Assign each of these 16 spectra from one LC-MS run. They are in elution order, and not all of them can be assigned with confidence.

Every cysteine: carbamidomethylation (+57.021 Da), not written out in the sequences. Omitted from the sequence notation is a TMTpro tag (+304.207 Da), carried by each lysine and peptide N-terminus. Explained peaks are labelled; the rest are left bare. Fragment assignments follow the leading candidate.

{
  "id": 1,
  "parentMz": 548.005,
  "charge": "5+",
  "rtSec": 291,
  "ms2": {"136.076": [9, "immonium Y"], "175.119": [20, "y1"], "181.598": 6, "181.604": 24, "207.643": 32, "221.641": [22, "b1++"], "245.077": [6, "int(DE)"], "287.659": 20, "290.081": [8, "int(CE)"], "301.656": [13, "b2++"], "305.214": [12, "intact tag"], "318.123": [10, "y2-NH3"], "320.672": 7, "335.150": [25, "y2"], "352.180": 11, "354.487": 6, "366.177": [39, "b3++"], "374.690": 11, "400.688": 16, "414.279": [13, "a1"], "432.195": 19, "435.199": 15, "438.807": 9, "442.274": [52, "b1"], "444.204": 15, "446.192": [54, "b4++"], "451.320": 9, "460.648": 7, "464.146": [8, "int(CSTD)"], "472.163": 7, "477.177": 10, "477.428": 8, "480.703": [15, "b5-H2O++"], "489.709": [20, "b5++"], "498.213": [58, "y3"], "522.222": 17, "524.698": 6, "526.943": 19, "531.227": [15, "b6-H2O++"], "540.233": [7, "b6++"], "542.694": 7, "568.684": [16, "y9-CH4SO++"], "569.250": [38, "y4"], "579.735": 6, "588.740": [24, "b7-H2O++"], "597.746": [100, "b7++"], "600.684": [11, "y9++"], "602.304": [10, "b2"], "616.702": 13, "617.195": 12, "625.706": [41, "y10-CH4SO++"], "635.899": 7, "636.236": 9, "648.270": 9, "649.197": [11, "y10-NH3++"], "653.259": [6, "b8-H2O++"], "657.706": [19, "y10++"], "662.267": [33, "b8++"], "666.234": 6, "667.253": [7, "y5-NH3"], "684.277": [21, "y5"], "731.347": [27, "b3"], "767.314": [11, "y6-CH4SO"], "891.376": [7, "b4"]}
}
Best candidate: HCECSTDEVNSEDM[Oxidation]DAYCR with a calcium ion in place of two protons (+37.947 Da) (unlocalised), probability 90%

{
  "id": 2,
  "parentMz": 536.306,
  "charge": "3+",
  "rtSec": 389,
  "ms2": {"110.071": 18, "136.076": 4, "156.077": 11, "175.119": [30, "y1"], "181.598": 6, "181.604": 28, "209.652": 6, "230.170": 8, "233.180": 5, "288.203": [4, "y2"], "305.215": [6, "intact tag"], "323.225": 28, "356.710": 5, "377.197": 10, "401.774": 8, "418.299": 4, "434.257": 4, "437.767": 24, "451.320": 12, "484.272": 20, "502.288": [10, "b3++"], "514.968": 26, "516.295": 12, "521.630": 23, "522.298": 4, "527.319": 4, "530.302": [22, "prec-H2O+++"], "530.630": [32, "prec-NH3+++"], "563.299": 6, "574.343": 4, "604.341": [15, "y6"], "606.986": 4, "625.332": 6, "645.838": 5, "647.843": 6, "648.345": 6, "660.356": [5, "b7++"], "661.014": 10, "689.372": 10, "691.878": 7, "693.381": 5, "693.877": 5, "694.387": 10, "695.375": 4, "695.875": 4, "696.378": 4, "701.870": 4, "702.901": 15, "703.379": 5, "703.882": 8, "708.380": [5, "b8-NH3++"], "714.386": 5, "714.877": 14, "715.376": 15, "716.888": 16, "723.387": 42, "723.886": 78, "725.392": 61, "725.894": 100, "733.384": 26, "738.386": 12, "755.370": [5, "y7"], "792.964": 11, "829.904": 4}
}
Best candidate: KDEGTGTLR and a sodium ion in place of a proton (+21.982 Da), position not fixed by the fragments, probability 30%

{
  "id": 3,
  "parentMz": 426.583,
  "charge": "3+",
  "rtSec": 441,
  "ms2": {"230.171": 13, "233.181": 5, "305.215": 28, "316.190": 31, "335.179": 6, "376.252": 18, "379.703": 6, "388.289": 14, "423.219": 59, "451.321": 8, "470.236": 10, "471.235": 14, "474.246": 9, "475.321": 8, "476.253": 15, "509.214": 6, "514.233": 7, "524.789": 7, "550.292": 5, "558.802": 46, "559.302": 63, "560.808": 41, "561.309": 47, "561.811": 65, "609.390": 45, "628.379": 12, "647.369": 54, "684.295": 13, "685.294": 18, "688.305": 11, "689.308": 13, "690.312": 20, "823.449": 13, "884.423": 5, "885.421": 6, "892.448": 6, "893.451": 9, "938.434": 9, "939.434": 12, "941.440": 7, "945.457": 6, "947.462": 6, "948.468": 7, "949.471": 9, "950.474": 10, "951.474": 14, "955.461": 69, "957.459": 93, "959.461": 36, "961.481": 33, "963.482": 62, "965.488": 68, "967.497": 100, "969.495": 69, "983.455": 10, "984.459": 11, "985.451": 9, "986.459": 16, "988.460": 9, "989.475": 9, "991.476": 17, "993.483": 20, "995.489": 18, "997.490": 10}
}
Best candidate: not identified

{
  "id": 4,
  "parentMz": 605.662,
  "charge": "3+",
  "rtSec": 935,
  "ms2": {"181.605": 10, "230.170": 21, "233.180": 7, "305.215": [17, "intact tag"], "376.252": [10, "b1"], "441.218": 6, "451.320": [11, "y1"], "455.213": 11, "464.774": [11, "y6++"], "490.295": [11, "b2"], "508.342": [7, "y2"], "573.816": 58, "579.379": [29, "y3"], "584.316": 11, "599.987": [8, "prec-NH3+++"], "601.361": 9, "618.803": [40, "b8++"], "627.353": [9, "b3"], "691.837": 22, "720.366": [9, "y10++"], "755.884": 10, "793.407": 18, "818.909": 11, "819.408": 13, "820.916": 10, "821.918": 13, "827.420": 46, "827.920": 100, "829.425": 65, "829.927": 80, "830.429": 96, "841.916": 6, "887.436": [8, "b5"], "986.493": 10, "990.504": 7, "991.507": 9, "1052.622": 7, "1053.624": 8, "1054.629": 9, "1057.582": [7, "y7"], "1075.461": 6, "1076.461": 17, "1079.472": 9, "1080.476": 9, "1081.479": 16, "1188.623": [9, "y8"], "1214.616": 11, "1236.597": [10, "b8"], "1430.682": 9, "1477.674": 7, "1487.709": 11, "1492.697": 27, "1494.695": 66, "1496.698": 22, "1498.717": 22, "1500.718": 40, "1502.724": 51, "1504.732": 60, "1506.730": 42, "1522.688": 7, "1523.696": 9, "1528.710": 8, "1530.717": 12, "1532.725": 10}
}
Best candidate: ANHMEVLDAGK + a sodium ion in place of a proton (+21.982 Da) (site open), probability 40%

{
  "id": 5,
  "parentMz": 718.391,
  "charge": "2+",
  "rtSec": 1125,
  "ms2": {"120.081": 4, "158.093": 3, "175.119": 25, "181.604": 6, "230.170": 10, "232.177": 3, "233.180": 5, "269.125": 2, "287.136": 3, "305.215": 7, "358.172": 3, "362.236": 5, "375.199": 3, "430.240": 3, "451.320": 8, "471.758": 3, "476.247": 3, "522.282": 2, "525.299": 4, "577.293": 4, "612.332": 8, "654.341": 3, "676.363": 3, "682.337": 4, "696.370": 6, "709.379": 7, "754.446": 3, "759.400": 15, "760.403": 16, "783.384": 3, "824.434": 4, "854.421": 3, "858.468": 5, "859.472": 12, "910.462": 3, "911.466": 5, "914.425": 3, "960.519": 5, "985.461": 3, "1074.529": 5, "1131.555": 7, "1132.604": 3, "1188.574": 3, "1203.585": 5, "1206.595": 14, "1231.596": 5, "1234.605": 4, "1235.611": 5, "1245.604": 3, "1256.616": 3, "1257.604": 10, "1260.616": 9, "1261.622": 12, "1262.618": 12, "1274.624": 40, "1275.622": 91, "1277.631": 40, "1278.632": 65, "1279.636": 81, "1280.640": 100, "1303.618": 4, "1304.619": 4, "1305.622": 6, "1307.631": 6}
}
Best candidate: unidentified

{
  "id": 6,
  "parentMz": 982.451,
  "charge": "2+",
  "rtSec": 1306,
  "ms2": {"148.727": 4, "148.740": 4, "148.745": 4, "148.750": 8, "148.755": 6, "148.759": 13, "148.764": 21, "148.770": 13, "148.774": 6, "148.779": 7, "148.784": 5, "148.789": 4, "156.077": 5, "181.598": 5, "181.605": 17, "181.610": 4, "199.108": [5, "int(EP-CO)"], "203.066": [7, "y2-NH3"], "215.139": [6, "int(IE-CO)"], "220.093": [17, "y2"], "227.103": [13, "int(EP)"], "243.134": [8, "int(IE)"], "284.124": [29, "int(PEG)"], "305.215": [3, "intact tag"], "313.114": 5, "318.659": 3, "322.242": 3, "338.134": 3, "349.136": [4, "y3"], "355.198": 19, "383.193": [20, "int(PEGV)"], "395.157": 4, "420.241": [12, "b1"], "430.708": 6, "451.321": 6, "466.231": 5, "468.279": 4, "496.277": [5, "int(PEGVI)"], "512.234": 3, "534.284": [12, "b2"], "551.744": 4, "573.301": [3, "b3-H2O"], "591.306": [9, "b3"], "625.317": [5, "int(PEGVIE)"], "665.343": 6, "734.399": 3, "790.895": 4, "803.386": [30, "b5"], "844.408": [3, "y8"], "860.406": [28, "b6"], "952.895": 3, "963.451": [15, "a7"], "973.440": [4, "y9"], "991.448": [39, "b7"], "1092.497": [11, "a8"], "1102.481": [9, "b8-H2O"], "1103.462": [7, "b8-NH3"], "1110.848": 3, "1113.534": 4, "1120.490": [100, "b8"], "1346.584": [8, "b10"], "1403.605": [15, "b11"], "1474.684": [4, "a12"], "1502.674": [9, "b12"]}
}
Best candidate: DNGPDGMEPEGVIESN, probability 99%

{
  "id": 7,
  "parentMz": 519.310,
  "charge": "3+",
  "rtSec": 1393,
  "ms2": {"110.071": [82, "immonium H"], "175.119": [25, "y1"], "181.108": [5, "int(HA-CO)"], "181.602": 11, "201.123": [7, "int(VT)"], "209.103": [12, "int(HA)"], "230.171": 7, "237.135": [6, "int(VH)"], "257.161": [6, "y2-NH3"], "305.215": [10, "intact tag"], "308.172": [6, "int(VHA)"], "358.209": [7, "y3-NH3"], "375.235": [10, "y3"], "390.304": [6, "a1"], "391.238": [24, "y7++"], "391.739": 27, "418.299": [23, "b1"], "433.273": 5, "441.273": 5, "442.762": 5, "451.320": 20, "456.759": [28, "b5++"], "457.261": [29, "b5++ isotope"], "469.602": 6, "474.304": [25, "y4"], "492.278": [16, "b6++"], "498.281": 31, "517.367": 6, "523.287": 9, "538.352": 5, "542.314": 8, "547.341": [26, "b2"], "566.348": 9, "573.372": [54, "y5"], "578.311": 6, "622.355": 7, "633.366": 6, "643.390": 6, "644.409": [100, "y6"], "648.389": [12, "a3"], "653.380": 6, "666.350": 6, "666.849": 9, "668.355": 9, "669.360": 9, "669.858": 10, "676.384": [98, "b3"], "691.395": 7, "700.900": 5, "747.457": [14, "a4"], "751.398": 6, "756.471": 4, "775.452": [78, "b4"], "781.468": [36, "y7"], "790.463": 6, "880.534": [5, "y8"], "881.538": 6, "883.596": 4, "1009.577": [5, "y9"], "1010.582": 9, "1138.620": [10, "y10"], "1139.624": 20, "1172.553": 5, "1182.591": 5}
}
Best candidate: IEEVHAVVTVR, probability 99%

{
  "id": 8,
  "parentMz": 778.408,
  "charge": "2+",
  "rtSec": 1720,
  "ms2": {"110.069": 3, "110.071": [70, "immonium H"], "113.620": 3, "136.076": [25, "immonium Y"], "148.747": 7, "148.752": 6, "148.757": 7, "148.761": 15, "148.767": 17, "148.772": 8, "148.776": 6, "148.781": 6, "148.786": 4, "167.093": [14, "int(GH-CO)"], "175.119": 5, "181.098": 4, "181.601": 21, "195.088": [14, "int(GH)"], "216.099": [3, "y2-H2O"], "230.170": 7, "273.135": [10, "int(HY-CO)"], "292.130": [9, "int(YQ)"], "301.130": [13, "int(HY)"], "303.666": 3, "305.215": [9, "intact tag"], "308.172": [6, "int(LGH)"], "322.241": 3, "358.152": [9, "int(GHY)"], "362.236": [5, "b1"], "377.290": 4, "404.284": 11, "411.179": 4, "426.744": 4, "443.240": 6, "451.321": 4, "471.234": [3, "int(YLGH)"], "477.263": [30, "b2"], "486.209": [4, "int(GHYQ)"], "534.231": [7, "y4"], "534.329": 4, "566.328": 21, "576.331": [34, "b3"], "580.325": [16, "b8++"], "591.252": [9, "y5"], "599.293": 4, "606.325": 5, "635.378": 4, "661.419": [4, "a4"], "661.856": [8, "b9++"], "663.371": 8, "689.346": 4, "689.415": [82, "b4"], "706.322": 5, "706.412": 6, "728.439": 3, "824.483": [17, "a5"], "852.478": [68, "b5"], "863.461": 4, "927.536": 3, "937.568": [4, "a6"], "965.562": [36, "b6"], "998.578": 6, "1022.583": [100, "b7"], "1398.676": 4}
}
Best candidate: GDVLYLGHYQS, probability 99%

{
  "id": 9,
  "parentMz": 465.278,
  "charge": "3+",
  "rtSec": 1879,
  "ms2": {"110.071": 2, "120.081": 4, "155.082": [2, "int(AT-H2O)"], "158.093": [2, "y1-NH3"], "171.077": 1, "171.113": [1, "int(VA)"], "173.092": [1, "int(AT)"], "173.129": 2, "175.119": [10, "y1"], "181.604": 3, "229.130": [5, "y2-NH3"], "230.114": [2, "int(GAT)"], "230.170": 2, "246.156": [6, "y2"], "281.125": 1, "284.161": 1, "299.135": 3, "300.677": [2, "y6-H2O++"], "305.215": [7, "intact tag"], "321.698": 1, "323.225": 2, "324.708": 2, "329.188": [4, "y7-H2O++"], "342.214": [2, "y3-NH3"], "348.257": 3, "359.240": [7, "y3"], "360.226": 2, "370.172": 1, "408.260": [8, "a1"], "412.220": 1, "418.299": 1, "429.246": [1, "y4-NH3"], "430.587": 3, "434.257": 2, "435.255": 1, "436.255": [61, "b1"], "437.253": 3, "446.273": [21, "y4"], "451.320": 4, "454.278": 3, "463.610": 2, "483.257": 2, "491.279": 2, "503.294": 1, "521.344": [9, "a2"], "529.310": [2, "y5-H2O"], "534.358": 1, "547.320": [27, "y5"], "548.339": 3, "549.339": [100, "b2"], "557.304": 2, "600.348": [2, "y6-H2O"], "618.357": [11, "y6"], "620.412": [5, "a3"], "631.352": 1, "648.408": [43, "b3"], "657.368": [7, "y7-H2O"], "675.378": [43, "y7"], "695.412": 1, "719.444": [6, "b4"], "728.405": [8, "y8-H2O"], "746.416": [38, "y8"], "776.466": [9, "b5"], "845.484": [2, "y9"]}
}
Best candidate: MLVAGATSIAR, probability 99%

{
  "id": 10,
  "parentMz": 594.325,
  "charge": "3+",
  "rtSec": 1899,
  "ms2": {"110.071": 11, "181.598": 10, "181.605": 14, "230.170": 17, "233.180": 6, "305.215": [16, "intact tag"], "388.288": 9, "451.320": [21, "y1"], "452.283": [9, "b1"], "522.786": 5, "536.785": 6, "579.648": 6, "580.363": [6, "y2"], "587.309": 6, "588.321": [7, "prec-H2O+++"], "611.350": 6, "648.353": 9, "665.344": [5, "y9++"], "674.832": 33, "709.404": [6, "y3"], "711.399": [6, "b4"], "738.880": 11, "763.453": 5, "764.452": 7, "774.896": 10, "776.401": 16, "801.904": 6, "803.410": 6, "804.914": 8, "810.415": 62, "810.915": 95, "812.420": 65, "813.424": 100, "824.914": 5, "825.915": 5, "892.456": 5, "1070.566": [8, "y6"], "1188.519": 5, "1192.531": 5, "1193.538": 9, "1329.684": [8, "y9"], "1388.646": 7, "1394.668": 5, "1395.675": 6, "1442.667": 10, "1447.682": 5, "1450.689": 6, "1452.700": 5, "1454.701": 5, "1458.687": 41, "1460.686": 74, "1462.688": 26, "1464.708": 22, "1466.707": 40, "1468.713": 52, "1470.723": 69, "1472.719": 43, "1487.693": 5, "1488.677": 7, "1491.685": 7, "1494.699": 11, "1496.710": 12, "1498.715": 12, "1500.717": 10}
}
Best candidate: FTASPLEEEK and a sodium ion in place of a proton (+21.982 Da), position not fixed by the fragments, probability 40%

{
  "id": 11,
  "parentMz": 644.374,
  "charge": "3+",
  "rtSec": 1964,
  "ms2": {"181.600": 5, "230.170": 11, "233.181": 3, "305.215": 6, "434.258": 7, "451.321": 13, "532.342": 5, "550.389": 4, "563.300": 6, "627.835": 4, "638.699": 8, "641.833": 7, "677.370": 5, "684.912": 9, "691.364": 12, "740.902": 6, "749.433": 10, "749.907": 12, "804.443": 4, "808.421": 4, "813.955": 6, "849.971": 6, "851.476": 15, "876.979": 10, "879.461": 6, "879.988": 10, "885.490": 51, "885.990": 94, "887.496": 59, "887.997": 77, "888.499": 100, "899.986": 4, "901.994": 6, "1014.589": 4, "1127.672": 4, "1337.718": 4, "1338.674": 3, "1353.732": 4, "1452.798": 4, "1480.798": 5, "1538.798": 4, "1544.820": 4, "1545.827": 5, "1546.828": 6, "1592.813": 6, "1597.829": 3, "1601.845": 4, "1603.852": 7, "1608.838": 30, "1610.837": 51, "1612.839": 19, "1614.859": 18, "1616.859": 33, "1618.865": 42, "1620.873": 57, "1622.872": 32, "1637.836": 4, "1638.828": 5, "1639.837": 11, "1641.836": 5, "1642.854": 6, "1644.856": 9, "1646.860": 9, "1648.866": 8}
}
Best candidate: unknown

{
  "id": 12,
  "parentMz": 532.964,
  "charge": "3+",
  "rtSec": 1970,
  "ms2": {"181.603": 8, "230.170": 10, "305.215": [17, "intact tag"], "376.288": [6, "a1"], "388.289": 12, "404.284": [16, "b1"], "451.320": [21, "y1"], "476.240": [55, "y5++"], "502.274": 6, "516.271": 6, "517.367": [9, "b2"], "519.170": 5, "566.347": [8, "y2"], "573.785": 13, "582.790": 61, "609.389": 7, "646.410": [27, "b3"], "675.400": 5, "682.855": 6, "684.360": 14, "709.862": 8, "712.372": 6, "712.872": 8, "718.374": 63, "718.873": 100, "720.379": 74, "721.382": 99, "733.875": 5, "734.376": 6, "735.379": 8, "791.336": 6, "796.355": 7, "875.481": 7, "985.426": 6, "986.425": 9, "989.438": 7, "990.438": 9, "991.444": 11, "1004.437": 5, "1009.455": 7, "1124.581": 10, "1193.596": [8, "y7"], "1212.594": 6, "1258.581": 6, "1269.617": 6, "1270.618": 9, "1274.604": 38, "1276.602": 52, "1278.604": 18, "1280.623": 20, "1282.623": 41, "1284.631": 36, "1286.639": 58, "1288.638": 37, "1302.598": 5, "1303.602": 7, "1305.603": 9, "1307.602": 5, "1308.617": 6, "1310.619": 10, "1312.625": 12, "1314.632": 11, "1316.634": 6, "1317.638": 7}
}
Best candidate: VIEFSEDK + a sodium ion in place of a proton (+21.982 Da) (site open), probability 40%

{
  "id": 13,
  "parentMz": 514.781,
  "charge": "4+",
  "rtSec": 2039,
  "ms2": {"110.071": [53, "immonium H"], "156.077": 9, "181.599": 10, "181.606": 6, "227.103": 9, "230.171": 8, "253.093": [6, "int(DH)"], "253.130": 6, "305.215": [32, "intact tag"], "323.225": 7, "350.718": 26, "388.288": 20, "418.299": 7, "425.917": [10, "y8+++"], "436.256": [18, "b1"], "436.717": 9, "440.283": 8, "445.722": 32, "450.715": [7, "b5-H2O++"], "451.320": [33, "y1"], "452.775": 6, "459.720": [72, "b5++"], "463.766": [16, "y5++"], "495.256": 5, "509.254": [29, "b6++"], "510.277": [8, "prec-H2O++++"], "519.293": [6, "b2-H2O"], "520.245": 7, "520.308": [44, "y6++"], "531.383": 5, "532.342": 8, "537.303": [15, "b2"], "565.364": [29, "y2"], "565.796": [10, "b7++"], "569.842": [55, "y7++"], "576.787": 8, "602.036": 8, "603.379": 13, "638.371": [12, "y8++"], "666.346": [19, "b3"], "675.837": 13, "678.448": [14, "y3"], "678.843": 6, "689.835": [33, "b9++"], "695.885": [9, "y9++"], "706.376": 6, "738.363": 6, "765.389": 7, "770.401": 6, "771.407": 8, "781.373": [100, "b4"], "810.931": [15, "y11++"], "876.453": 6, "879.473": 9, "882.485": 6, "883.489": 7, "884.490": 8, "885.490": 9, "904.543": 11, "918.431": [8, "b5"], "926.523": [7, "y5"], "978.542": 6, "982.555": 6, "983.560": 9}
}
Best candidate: MTEDHVLPELNK, carrying a sodium ion in place of a proton (+21.982 Da) at an undetermined site, probability 90%

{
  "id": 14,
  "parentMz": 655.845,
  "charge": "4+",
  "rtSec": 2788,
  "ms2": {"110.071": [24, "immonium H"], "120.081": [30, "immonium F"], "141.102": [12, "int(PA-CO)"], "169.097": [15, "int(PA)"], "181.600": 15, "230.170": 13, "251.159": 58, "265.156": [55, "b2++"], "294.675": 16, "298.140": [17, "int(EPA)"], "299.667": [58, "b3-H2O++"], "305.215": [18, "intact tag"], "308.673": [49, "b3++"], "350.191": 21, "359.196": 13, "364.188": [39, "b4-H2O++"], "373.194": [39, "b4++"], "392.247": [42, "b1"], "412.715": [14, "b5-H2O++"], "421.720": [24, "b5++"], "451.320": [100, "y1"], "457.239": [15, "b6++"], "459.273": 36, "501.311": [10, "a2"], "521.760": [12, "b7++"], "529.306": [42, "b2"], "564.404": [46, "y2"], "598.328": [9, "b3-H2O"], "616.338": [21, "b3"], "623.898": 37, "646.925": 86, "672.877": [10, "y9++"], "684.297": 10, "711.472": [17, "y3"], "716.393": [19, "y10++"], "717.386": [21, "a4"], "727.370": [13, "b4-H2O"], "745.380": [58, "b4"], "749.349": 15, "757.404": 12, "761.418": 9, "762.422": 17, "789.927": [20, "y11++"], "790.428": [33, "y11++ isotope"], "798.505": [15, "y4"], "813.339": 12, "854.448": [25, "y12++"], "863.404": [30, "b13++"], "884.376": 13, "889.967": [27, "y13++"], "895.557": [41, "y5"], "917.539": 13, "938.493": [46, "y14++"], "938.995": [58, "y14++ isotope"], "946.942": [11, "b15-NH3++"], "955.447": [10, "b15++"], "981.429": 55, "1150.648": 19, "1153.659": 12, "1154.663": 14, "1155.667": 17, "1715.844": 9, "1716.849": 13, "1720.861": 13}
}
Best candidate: SHSEPAEFSAQLDPSFIK with a sodium ion in place of a proton (+21.982 Da) (unlocalised), probability 90%

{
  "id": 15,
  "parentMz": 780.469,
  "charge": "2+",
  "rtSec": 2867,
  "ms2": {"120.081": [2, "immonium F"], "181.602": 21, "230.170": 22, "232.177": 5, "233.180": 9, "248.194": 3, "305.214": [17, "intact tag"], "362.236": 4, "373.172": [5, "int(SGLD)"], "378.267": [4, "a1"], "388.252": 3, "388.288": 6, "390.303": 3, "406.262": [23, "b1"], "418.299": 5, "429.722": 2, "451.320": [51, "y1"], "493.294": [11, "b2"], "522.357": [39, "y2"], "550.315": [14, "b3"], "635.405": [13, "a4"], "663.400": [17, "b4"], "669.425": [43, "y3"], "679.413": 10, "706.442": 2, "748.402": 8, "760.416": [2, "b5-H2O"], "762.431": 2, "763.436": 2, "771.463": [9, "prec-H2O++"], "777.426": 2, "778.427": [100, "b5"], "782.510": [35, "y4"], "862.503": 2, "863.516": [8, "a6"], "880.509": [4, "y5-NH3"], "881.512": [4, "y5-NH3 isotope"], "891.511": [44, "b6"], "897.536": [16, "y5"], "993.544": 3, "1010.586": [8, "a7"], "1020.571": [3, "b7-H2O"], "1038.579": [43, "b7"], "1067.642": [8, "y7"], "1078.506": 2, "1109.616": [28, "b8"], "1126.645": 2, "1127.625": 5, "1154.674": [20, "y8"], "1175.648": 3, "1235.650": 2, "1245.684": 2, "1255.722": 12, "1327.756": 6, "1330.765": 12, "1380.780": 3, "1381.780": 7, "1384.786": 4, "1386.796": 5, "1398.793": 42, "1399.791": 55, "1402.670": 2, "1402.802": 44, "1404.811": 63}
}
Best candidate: TSGLDIFAK, probability 99%

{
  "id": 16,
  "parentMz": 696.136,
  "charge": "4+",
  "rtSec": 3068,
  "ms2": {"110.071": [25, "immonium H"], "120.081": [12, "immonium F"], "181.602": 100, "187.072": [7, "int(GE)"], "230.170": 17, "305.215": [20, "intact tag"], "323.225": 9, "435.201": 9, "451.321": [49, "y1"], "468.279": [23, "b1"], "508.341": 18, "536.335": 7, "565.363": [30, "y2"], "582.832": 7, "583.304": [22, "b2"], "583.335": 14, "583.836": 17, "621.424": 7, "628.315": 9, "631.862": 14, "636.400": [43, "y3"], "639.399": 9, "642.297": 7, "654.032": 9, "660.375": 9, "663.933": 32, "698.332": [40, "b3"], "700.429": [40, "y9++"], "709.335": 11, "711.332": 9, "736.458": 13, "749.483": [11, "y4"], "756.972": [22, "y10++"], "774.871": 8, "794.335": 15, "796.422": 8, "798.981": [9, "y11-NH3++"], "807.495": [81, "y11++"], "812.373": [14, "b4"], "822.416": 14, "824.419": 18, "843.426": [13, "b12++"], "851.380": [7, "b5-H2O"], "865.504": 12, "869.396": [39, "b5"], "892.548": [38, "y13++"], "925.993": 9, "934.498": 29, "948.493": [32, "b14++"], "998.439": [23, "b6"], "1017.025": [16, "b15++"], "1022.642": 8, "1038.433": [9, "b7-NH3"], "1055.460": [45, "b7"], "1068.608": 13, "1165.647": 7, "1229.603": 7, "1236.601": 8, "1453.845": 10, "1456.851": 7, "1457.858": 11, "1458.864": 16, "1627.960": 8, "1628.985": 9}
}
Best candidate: YDDNGEGITIFRPLHLANK, probability 99%

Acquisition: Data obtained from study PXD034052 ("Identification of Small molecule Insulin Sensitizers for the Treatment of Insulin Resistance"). The specimen is from Mus musculus. The study develops a luminescence-based high-throughput assay for GLUT4 translocation and identifies a small-molecule insulin sensitizer that acts through Unc119 proteins, independently of PPAR. Proteomics samples were TMTpro 16-plex labelled, pooled and fractionated, so each run holds a mix of conditions. Recorded for this sample: multiplex: pooled TMTpro-16plex channels of mixed experimental conditions. Protease used: trypsin. MS2 spectra: HCD, acquired on Orbitrap Eclipse.